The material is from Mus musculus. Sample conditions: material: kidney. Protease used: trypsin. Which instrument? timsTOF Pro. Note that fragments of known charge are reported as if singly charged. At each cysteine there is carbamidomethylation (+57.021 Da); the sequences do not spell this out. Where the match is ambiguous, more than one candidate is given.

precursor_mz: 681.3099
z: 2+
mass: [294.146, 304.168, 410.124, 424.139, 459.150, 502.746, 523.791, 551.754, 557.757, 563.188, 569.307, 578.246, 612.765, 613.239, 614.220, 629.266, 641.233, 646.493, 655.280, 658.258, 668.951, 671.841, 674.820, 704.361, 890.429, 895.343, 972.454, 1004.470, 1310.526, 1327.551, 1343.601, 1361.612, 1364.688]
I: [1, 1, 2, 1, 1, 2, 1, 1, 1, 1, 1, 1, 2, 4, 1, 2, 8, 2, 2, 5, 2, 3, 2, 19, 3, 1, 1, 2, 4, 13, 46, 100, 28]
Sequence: QDNNWGK(+86.04)EER (prob. 40%); or another sequence or form (prob. 60%)
Ion assignments:
mz,ion
502.75,y7^2
641.23,b5-17
658.26,b5
704.36,y5
890.43,y6
1004.47,y7
1361.61,precursor